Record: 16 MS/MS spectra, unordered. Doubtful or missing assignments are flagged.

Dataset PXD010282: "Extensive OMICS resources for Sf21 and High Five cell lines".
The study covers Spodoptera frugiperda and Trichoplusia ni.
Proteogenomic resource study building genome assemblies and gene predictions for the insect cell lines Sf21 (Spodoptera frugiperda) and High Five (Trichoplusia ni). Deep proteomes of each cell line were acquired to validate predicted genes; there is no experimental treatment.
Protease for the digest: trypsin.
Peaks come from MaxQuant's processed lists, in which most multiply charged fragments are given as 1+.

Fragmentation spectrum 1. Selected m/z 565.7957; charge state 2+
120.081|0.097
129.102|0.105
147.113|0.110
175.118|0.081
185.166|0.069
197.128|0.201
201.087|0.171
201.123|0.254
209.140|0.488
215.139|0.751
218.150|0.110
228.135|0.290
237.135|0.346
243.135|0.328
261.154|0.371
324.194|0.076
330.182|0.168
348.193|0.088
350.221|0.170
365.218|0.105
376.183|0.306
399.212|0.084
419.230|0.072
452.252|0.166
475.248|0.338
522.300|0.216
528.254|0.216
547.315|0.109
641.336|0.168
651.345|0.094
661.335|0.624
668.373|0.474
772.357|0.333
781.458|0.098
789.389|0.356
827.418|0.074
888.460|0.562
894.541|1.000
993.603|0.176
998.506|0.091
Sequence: EIVQWVN(deam)NK
Est. probability: 0.95
Not ruled out: none found
Ion assignments:
129.102: y1-H2O
147.113: y1
215.139: a2
228.135: int VQ
243.135: b2
261.154: y2
324.194: b3-H2O
376.183: y3
452.252: b4-H2O
475.248: y4
661.335: y5
772.357: y6-NH3
789.389: y6
888.460: y7

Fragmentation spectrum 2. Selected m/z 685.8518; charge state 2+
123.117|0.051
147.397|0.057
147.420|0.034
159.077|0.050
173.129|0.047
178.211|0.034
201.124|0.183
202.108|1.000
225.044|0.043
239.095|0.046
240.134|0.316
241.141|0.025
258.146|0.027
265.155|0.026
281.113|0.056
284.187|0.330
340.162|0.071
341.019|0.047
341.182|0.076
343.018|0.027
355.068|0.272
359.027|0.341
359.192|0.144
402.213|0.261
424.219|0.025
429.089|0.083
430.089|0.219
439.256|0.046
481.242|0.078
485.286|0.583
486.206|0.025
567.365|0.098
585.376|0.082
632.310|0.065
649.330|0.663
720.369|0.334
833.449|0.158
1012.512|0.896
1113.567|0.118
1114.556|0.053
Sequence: unidentified

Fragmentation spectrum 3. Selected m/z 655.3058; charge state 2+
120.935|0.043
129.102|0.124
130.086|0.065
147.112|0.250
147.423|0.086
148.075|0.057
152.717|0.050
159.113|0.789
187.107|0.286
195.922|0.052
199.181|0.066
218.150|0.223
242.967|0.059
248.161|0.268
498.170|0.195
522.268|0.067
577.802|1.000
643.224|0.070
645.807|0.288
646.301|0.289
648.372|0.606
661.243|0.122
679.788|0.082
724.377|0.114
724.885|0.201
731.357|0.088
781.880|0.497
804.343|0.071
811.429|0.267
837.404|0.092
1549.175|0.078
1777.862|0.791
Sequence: EC(cam)AHYPGFVTK at M+1
Est. probability: 0.80
Not ruled out: none found
Ion assignments:
129.102: y1-H2O
130.086: y1-NH3
147.112: y1
248.161: y2
498.170: b4
643.224: b5-H2O
645.807: p-H2O^2
646.301: p-NH3^2
648.372: y6
661.243: b5
811.429: y7

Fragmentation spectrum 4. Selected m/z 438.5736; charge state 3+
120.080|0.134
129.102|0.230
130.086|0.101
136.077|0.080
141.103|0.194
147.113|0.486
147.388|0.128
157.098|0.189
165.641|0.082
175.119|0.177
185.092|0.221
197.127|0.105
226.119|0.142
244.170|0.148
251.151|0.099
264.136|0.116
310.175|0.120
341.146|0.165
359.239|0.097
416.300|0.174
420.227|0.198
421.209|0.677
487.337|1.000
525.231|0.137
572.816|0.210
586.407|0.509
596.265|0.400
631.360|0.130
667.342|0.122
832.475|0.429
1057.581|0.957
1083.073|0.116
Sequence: APSPQDMVALRK at M+1
Est. probability: 0.99
Not ruled out: none found
Ion assignments:
129.102: y1-H2O
130.086: y1-NH3
141.103: a2
147.113: y1
157.098: int PS-CO
185.092: int PS
226.119: int PQ
244.170: y4^2
341.146: int PQD
416.300: y3
487.337: y4
525.231: int PSPQD
572.816: y10^2
586.407: y5
596.265: b6
832.475: y7
1057.581: y9

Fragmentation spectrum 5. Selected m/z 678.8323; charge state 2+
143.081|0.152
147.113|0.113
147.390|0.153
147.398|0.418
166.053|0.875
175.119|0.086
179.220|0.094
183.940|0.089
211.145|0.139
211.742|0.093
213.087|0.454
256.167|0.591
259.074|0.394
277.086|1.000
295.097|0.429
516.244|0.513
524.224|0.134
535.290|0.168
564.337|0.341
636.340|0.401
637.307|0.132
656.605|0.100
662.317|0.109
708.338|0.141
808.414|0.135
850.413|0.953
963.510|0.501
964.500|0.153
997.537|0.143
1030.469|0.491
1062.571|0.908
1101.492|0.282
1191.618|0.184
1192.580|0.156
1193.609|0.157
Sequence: AALASGNHQIVEM(ox)
Est. probability: 0.99
Not ruled out: none found
Ion assignments:
143.081: b2
166.053: y1
256.167: b3
277.086: y2-H2O
295.097: y2
850.413: b9
963.510: b10
1030.469: y9
1062.571: b11
1101.492: y10
1191.618: b12

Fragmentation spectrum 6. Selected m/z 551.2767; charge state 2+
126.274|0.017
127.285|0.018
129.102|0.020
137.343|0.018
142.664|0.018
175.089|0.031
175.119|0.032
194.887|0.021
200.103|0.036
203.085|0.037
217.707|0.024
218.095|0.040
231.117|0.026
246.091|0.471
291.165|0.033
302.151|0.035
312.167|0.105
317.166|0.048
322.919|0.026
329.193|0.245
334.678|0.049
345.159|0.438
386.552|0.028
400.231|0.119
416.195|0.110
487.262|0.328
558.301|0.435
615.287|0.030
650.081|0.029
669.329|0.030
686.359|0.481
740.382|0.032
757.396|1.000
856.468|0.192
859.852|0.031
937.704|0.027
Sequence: (carb)-AMVAQASAPGR
Est. probability: 0.90
Not ruled out: none found
Ion assignments:
175.119: y1
200.103: int AQ
218.095: a2
231.117: int MV
246.091: b2
302.151: int MVA
312.167: y3-NH3
317.166: a3
329.193: y3
334.678: y7-H2O^2
345.159: b3
400.231: y4
416.195: b4
487.262: y5
558.301: y6
615.287: b6
669.329: y7-NH3
686.359: y7
757.396: y8
856.468: y9

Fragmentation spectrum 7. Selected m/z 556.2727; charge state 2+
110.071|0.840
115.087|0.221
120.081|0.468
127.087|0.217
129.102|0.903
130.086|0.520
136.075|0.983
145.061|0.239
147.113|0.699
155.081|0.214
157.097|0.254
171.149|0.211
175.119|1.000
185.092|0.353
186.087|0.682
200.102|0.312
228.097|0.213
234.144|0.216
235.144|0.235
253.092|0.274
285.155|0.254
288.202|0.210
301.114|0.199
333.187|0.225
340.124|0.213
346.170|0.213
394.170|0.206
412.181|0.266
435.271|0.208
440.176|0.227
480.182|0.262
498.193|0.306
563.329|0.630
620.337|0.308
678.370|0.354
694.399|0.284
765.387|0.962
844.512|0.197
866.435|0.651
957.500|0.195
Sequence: SGTTSDQFLR
Est. probability: 0.99
Not ruled out: none found
Ion assignments:
120.081: imm. F
145.061: b2
175.119: y1
228.097: b3-H2O
288.202: y2
435.271: y3
563.329: y4
765.387: y6
866.435: y7

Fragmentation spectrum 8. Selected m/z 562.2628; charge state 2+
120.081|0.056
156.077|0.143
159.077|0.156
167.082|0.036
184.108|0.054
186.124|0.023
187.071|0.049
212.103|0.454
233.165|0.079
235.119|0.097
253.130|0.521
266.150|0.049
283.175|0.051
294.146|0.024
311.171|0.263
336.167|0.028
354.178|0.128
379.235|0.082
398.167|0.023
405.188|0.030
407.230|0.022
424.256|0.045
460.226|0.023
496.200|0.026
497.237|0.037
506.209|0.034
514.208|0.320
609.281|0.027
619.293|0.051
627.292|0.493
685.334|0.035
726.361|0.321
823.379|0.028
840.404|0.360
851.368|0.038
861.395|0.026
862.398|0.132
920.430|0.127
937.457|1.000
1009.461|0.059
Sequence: DAPNVLC(cam)TPH
Est. probability: 0.99
Not ruled out: none found
Ion assignments:
156.077: y1
159.077: a2
184.108: int PN-CO
187.071: b2
212.103: int PN
235.119: y2-H2O
253.130: y2
311.171: int PNV
336.167: y3-H2O
354.178: y3
398.167: b4
424.256: int PNVL
460.226: y8-H2O^2
496.200: y4-H2O
497.237: b5
514.208: y4
609.281: y5-H2O
627.292: y5
685.334: int PNVLC(cam)T
726.361: y6
823.379: y7-NH3
840.404: y7
920.430: y8-NH3
937.457: y8

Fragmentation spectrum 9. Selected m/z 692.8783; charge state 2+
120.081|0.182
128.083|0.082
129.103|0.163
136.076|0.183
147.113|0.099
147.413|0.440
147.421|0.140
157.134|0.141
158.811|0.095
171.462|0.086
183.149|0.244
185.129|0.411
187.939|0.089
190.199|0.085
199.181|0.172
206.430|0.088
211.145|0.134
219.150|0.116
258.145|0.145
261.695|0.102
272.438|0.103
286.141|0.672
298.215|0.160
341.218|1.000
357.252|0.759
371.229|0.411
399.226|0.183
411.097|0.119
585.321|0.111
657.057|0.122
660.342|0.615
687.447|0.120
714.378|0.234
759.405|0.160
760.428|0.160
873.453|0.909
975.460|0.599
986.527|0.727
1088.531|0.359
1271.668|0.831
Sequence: IN(deam)GLINVGMDPIK
Est. probability: 0.99
Not ruled out: none found
Ion assignments:
129.103: y1-H2O
147.113: y1
183.149: int PI-CO
211.145: int PI
258.145: a3
286.141: b3
341.218: int LIN
357.252: y3
371.229: a4
399.226: b4
660.342: y6
759.405: y7
873.453: y8
986.527: y9
1271.668: y12

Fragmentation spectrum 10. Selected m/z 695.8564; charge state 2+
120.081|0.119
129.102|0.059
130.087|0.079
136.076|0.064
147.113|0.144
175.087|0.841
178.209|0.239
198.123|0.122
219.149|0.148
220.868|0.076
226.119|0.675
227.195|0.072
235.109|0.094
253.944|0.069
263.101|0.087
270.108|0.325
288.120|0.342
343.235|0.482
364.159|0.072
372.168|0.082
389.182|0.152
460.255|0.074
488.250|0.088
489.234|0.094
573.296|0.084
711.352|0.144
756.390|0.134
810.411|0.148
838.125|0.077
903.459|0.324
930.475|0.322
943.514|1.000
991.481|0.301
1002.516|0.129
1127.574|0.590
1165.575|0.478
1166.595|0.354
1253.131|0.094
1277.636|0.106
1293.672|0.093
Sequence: none found

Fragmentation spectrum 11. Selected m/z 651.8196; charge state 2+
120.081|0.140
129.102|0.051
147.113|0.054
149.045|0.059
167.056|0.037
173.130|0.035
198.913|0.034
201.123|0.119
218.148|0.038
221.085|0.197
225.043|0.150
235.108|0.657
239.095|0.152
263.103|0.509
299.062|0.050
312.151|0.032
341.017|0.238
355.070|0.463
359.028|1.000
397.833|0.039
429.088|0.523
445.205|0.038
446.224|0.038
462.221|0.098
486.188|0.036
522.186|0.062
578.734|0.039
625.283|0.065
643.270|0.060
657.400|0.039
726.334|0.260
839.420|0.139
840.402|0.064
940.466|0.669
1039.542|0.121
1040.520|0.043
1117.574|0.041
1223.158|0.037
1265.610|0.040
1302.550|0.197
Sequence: DFVTLTYDEAK at M+1
Est. probability: 0.99
Not ruled out: none found
Ion assignments:
120.081: imm. F
129.102: y1-H2O
147.113: y1
201.123: y2-NH3
218.148: y2
235.108: a2
263.103: b2
445.205: b4-H2O
462.221: y4
625.283: y5
726.334: y6
839.420: y7
940.466: y8
1039.542: y9

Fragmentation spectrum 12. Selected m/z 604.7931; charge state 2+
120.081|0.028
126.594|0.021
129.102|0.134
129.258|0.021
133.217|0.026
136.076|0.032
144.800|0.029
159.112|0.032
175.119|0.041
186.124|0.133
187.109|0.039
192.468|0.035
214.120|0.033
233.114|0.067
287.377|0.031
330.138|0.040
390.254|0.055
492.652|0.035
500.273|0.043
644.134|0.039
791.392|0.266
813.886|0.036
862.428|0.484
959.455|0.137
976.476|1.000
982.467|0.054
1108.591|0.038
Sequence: KIEEFSGANVD
Est. probability: 0.80
Not ruled out: none found
Ion assignments:
120.081: imm. F
186.124: int NV-CO
214.120: int NV
233.114: y2
500.273: b4
791.392: b7
862.428: b8
959.455: b9-NH3
976.476: b9

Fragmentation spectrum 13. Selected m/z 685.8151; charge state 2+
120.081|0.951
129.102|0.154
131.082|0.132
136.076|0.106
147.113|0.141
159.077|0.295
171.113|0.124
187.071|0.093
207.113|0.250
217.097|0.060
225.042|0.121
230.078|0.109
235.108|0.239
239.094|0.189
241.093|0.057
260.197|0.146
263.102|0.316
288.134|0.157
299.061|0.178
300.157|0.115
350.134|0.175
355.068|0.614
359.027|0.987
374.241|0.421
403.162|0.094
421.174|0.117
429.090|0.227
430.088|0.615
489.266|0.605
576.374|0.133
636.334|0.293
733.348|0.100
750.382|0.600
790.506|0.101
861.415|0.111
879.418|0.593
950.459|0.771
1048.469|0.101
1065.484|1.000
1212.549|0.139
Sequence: ASFDAENFN(deam)NLK
Est. probability: 0.90
Not ruled out: ASFDAENFNN(deam)LK, 0.05
Ion assignments for the first candidate:
120.081: imm. F
129.102: y1-H2O
131.082: a2
147.113: y1
159.077: b2
187.071: int DA
207.113: int SF-CO
217.097: int SF-H2O
230.078: int N(deam)N
235.108: int SF
260.197: y2
263.102: int FD
288.134: b3-H2O
350.134: int SFD
374.241: y3
403.162: b4-H2O
421.174: b4
489.266: y4
636.334: y5
733.348: y6-NH3
750.382: y6
861.415: y7-H2O
879.418: y7
950.459: y8
1048.469: y9-NH3
1065.484: y9
1212.549: y10

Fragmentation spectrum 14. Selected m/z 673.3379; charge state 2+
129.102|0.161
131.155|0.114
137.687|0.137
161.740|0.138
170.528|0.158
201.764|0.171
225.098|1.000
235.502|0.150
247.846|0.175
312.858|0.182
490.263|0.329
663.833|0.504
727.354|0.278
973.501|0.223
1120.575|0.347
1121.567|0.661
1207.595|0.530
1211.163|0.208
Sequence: HSFQNLQSNAAK at M+1
Est. probability: 0.90
Not ruled out: none found
Ion assignments:
129.102: y1-H2O
225.098: b2
490.263: y5
663.833: p-H2O^2
727.354: b6
973.501: y9
1120.575: y10
1207.595: y11

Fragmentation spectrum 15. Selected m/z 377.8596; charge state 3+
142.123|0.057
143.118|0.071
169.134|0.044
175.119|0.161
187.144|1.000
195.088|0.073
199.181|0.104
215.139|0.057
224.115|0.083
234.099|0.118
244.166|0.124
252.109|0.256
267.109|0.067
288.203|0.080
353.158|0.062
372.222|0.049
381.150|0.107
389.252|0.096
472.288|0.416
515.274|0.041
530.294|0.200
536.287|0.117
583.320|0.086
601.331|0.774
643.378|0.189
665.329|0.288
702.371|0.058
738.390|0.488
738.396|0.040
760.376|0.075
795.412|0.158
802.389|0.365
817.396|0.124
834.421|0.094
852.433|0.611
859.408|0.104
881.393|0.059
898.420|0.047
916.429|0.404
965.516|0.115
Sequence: TLGGHEM(ox)TLR at M+1
Est. probability: 0.99
Not ruled out: none found
Ion assignments:
175.119: y1
187.144: a2
215.139: b2
244.166: a3
252.109: int GGH
288.203: y2
372.222: y3-NH3
381.150: int GGHE
389.252: y3
472.288: y4-CH4SO
536.287: y4
601.331: y5-CH4SO
665.329: y5
738.390: y6-CH4SO
795.412: y7-CH4SO
802.389: y6
852.433: y8-CH4SO
859.408: y7
898.420: y8-H2O
916.429: y8
965.516: y9-CH4SO

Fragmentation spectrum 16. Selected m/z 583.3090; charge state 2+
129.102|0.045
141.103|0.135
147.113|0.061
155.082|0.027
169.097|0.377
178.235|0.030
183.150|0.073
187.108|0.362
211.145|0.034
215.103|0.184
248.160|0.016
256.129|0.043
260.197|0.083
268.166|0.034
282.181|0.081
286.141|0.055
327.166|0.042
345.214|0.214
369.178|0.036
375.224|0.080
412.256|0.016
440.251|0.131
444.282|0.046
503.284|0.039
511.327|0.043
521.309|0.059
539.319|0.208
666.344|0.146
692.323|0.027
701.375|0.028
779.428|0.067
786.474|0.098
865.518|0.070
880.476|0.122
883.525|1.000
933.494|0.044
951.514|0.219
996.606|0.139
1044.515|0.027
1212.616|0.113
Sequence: DVATLYQN(deam)LK
Est. probability: 0.98
Not ruled out: none found
Ion assignments:
129.102: y1-H2O
147.113: y1
187.108: a2
215.103: b2
260.197: y2
286.141: b3
369.178: b4-H2O
375.224: y3
503.284: y4
666.344: y5
779.428: y6
880.476: y7
951.514: y8